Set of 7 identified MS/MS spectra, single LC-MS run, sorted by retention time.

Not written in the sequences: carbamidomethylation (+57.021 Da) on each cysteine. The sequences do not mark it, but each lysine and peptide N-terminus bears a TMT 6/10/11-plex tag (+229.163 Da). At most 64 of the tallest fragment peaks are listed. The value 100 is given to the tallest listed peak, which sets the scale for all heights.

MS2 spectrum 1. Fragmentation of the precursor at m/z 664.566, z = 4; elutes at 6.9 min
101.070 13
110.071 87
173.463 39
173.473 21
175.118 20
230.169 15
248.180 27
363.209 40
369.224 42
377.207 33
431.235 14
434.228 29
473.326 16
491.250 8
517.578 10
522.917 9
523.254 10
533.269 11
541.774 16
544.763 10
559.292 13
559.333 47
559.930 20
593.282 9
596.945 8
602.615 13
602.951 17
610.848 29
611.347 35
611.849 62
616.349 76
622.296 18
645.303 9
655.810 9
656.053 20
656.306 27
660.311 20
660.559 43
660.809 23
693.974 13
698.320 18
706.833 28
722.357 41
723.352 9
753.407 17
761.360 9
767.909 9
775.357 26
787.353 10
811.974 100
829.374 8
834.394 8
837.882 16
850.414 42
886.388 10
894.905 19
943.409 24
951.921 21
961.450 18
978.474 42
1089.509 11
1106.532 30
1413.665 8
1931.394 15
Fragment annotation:
  175.118 y1 +R
  431.235 y3 +QQ
  559.292 y4 +Q
  722.357 y5 +Y
  850.414 y6 +Q
  978.474 y7 +Q
  1106.532 y8 +Q
  622.296 y9(2+) +H
  787.353 y12(2+) +QSD
  837.882 y13(2+) +T
  894.905 y14(2+) +N
  951.921 y15(2+) +N
  559.333 b3 +ITD
  616.349 b4 +G
  753.407 b5 +H
  377.207 b5(2+)
  434.228 b6(2+) +N
  491.250 b7(2+) +N
  541.774 b8(2+) +T
  706.833 b11(2+) +QSD
  775.357 b12(2+) +H
  559.930 b13(3+) +Q
  602.615 b14(3+) +Q
  645.303 b15(3+) +Q
  961.450 y7-17
  1089.509 y8-17
  829.374 y13-17(2+)
  886.388 y14-17(2+)
  943.409 y15-17(2+)
  698.320 b11-17(2+)
  660.311 prec-17(4+)
  101.070 imm Q
  110.071 imm H
  230.169 whole tag
  602.951 b14(3+) iso1
  660.559 prec-17(4+) iso1
  660.809 prec-17(4+) iso2
Assignment: ITDGHNNTQSDHQQQYQQQR (very high)
PTMs: only the fixed ones
Source protein: F-box domain-containing protein (CTHT_0006740, G0RYH8)
Observed mass: 2654.235 Da

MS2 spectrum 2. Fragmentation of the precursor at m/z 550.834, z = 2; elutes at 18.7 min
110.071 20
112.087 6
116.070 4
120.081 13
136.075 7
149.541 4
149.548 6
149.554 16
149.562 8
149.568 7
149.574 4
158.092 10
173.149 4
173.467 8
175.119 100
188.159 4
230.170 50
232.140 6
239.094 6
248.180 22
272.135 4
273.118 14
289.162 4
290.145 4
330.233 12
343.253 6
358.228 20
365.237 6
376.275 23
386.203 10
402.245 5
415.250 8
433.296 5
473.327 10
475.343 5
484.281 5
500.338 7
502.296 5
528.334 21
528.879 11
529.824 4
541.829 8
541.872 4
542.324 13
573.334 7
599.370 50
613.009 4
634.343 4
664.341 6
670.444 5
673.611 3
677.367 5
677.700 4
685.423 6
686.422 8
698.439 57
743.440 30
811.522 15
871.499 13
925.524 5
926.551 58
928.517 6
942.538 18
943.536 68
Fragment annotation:
  175.119 y1 +R
  290.145 y2 +D
  502.296 y4 +VL
  573.334 y5 +A
  686.422 y6 +L
  743.440 y7 +G
  358.228 b1 +Q
  415.250 b2 +G
  528.334 b3 +L
  599.370 b4 +A
  698.439 b5 +V
  811.522 b6 +L
  926.551 b7 +D
  158.092 y1-17
  272.135 y2-18
  273.118 y2-17
  386.203 y3-17
  330.233 a1
  500.338 a3
  670.444 a5
  541.829 prec-18(2+)
  542.324 prec-17(2+)
  112.087 imm R-17
  230.170 whole tag
Assignment: QGLAVLDR (very high)
PTMs: only the fixed ones
Source protein: SMP-30/Gluconolactonase/LRE-like region domain-containing protein (CTHT_0024290, G0S5C2)
Observed mass: 1099.653 Da

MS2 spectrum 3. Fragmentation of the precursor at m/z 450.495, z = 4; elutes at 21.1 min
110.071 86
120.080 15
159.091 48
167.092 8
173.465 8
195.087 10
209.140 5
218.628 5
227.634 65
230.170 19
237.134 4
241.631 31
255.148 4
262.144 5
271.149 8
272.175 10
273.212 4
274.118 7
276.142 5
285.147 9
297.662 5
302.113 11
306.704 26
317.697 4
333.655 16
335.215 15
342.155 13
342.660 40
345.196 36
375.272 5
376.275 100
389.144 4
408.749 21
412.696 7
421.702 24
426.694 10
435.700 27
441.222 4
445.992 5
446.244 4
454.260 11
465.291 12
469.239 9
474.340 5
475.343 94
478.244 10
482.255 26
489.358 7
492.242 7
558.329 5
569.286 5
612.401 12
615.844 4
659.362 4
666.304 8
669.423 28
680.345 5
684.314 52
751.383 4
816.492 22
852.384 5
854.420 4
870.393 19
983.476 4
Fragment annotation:
  376.275 y1 +K
  475.343 y2 +V
  612.401 y3 +H
  306.704 y3(2+)
  669.423 y4 +G
  335.215 y4(2+)
  816.492 y5 +F
  408.749 y5(2+)
  465.291 y6(2+) +I
  558.329 y7(2+) +W
  615.844 y8(2+) +D
  659.362 y9(2+) +S
  345.196 b1 +D
  482.255 b2 +H
  241.631 b2(2+)
  569.286 b3 +S
  285.147 b3(2+)
  684.314 b4 +D
  342.660 b4(2+)
  870.393 b5 +W
  435.700 b5(2+)
  983.476 b6 +I
  492.242 b6(2+)
  276.142 b3-18(2+)
  666.304 b4-18
  333.655 b4-18(2+)
  852.384 b5-18
  426.694 b5-18(2+)
  454.260 a2
  445.992 prec-18(4+)
  167.092 internal GH-28
  195.087 internal GH
  209.140 internal HV-28
  237.134 internal HV
  274.118 internal DW-28
  302.113 internal DW
  342.155 internal FGH
  389.144 internal SDW
  441.222 internal FGHV
  110.071 imm H
  120.080 imm F
  159.091 imm W
  230.170 whole tag
  446.244 prec-18(4+) iso1
Assignment: DHSDWIFGHVK (very high)
PTMs: only the fixed ones
Source protein: Lipocalin-like domain-containing protein (CTHT_0053430, G0SDY3)
Observed mass: 1797.951 Da

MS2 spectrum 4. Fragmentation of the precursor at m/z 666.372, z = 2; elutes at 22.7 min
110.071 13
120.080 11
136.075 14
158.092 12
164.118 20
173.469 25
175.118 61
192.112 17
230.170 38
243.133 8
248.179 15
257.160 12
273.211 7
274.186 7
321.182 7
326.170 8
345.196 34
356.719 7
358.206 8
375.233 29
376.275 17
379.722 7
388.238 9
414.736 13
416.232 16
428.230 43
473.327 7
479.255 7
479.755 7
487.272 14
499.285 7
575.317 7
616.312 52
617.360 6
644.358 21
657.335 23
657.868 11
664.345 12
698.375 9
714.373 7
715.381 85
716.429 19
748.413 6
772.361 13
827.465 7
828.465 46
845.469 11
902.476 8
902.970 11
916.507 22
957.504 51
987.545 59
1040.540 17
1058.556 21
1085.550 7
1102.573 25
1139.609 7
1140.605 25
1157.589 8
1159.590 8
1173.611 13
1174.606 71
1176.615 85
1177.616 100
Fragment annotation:
  175.118 y1 +R
  274.186 y2 +V
  375.233 y3 +T
  617.360 y5 +LE
  716.429 y6 +V
  845.469 y7 +E
  916.507 y8 +A
  987.545 y9 +A
  345.196 b1 +D
  416.232 b2 +A
  487.272 b3 +A
  616.312 b4 +E
  715.381 b5 +V
  828.465 b6 +L
  957.504 b7 +E
  1058.556 b8 +T
  158.092 y1-17
  257.160 y2-17
  358.206 y3-17
  827.465 y7-18
  1040.540 b8-18
  1139.609 b9-18
  388.238 a2
  243.133 internal LE
  230.170 whole tag
Assignment: DAAEVLETVR (very high)
PTMs: only the fixed ones
Source protein: NEDD8-activating enzyme E1 regulatory subunit (CTHT_0033830, G0S5W2)
Observed mass: 1330.729 Da

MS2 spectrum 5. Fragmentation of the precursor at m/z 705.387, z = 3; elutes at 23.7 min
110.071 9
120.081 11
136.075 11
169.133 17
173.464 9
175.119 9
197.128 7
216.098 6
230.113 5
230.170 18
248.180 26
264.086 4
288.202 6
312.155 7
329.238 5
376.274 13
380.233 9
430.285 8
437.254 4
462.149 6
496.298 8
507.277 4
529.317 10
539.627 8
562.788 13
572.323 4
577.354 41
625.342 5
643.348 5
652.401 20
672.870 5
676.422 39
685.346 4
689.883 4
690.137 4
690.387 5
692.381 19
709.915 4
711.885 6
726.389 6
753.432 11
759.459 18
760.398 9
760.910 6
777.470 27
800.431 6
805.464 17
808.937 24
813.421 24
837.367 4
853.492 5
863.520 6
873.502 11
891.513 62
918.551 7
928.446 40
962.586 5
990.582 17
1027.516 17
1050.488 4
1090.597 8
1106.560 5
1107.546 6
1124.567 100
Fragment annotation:
  175.119 y1 +R
  288.202 y2 +L
  496.298 y4 +AH
  625.342 y5 +E
  726.389 y6 +T
  813.421 y7 +S
  928.446 y8 +D
  1027.516 y9 +V
  1124.567 y10 +P
  562.788 y10(2+)
  430.285 b2 +SL
  577.354 b3 +F
  676.422 b4 +V
  777.470 b5 +T
  891.513 b6 +N
  990.582 b7 +V
  1106.560 y10-18
  1107.546 y10-17
  760.398 y14-18(2+)
  759.459 b5-18
  873.502 b6-18
  863.520 a6
  962.586 a7
  169.133 internal VP-28
  197.128 internal VP
  216.098 internal TN
  312.155 internal PVD
  110.071 imm H
  120.081 imm F
  230.170 whole tag
Assignment: SLFVTNVPVDSTEAHLR (very high)
PTMs: only the fixed ones
Source protein: Uncharacterized protein (CTHT_0051220, G0SDB8)
Observed mass: 2113.139 Da

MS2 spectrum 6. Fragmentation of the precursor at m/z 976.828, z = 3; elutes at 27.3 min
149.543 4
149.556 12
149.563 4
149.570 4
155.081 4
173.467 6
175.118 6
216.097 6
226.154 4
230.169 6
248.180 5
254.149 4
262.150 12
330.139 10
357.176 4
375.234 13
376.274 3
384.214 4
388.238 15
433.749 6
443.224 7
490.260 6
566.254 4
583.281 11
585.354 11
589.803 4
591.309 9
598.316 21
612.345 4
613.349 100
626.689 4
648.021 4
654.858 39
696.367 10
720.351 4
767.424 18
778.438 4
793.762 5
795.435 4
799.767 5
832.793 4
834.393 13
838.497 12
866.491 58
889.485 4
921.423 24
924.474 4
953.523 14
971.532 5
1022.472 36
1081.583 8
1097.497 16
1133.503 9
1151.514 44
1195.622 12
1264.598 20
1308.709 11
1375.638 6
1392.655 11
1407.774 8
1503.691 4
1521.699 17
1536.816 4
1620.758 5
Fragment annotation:
  175.118 y1 +R
  262.150 y2 +S
  375.234 y3 +I
  490.260 y4 +D
  591.309 y5 +T
  720.351 y6 +E
  834.393 y7 +N
  921.423 y8 +S
  1022.472 y9 +T
  1151.514 y10 +E
  1264.598 y11 +L
  1392.655 y12 +Q
  1521.699 y13 +E
  1620.758 y14 +V
  388.238 b2 +GT
  613.349 b4 +PQ
  767.424 b6 +PG
  866.491 b7 +V
  953.523 b8 +S
  1081.583 b9 +Q
  1195.622 b10 +N
  1308.709 b11 +L
  1407.774 b12 +V
  1536.816 b13 +E
  1133.503 y10-18
  1375.638 y12-17
  1503.691 y13-18
  585.354 a4
  838.497 a7
  155.081 internal PG
  216.097 internal SQ
  254.149 internal PGV
  330.139 internal SQN
  357.176 internal VEQ
  443.224 internal SQNL
  583.281 internal PGVSQN
  230.169 whole tag
Assignment: GTPQPGVSQNLVEQLETSNETDISR (very high)
PTMs: only the fixed ones
Source protein: MICOS complex subunit mic19 (CTHT_0012250, G0S140)
Observed mass: 2927.462 Da

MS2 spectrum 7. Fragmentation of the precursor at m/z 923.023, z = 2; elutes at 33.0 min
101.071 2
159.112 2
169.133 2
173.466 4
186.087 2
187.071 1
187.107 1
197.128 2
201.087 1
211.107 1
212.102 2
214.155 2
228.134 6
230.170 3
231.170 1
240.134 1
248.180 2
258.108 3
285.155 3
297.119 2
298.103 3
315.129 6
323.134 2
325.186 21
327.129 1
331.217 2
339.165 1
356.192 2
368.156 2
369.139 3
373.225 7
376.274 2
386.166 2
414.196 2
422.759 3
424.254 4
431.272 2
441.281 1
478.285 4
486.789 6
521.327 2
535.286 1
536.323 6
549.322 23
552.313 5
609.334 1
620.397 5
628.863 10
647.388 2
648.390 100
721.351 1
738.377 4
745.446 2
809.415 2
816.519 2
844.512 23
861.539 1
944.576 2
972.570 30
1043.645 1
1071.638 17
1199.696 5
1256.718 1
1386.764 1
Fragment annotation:
  231.170 y2 +VL
  331.217 b1 +T
  478.285 b2 +F
  549.322 b3 +A
  648.390 b4 +V
  745.446 b5 +P
  844.512 b6 +V
  972.570 b7 +Q
  1071.638 b8 +V
  1199.696 b9 +Q
  1256.718 b10 +G
  521.327 a3
  620.397 a4
  816.519 a6
  944.576 a7
  1043.645 a8
  159.112 internal SV-28
  169.133 internal VP-28
  186.087 internal QG
  187.071 internal GE
  187.107 internal SV
  197.128 internal VP
  201.087 internal EA
  228.134 internal VQ
  258.108 internal GEA
  285.155 internal VQG
  297.119 internal QGE-18
  315.129 internal QGE
  325.186 internal PVQ
  356.192 internal QVQ
  386.166 internal QGEA
  414.196 internal VQGE
  424.254 internal VPVQ
  552.313 internal PVQVQ
  609.334 internal PVQVQG
  101.071 imm Q
  230.170 whole tag
Assignment: TFAVPVQVQGEAASVL (high)
PTMs: only the fixed ones
Source protein: Metallo-beta-lactamase domain-containing protein (CTHT_0049470, G0SBA0)
Observed mass: 1844.031 Da

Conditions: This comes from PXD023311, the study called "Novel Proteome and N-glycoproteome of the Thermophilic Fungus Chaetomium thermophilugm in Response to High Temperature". Biological source: Thermochaetoides thermophila. Sample details: strain: CGMCC 3.17990; material: mycelium; medium: CCM medium; time: 3 days growth; temperature: 30, 50 and 55 °C mixed in one TMT set; fraction: 6. The protein sample was treated with trypsin for digestion. Mass spectrometer Q Exactive Plus, fragmentation HCD.